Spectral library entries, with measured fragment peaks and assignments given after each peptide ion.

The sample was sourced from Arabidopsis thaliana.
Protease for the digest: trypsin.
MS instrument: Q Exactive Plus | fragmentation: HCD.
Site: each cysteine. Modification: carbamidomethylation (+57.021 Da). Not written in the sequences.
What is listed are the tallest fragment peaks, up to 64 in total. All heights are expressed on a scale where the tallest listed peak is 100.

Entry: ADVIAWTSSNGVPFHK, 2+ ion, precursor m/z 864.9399
#1 101.071, 3
#2 110.072, 32 "imm(H)"
#3 120.081, 4 "imm(F)"
#4 129.102, 8 "y1-H2O"
#5 130.065, 4
#6 130.086, 3 "y1-NH3"
#7 136.076, 4
#8 138.066, 4
#9 147.113, 6 "y1"
#10 156.077, 9
#11 157.133, 3 "internal IA-CO"
#12 159.091, 17 "imm(W)"
#13 185.129, 6 "internal IA"
#14 185.165, 9 "internal VI-CO"
#15 187.071, 11 "b2"
#16 187.087, 3
#17 187.107, 4 "internal DV-CO"
#18 213.160, 9 "internal VI"
#19 215.102, 3 "internal DV"
#20 230.131, 3 "internal AW-CO"
#21 240.134, 3
#22 258.107, 7
#23 258.124, 5 "internal AW"
#24 258.147, 12 "a3"
#25 266.161, 20 "y2-H2O"
#26 284.171, 36 "y2"
#27 285.135, 4 "internal FH"
#28 286.140, 80 "b3"
#29 288.136, 3 "internal WT"
#30 312.155, 7
#31 328.187, 6 "internal DVI"
#32 329.183, 11
#33 339.166, 21
#34 353.218, 4
#35 354.192, 3
#36 357.177, 17
#37 371.193, 6
#38 371.229, 7 "a4"
#39 373.149, 4
#40 382.187, 20 "internal PFH"
#41 399.224, 22 "b4"
#42 400.192, 10
#43 424.258, 4
#44 425.240, 5
#45 427.195, 4
#46 431.240, 6 "y3"
#47 441.225, 7
#48 442.270, 7
#49 444.182, 3
#50 452.252, 9 "b5-H2O"
#51 470.261, 10 "b5"
#52 510.285, 11 "y4-H2O"
#53 528.293, 100 "y4"
#54 543.255, 3
#55 627.365, 3 "y5"
#56 656.343, 3 "b6"
#57 684.384, 6 "y6"
#58 757.380, 3
#59 798.424, 4 "y7"
#60 885.456, 6 "y8"
#61 972.489, 13 "y9"
#62 1073.537, 19 "y10"
#63 1259.618, 12 "y11"
#64 1330.654, 10 "y12"
Confidence: confident

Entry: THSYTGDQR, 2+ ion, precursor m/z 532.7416
#1 110.072, 55 "imm(H)"
#2 129.103, 21
#3 130.086, 10
#4 167.055, 13
#5 167.093, 32
#6 175.119, 22 "y1"
#7 195.087, 37
#8 196.697, 12
#9 221.104, 11 "b2-H2O"
#10 222.087, 23
#11 225.044, 15
#12 239.093, 24
#13 239.114, 79 "b2"
#14 285.167, 10 "y2-H2O"
#15 286.150, 19 "y2-NH3"
#16 301.139, 16
#17 303.177, 100 "y2"
#18 326.145, 11 "b3"
#19 495.783, 10
#20 509.943, 10
#21 576.268, 10 "y5"
#22 672.704, 10
#23 739.337, 15 "y6"
#24 791.122, 11
#25 826.370, 67 "y7"
#26 884.455, 11
#27 987.592, 14
#28 1050.325, 11
Confidence: confident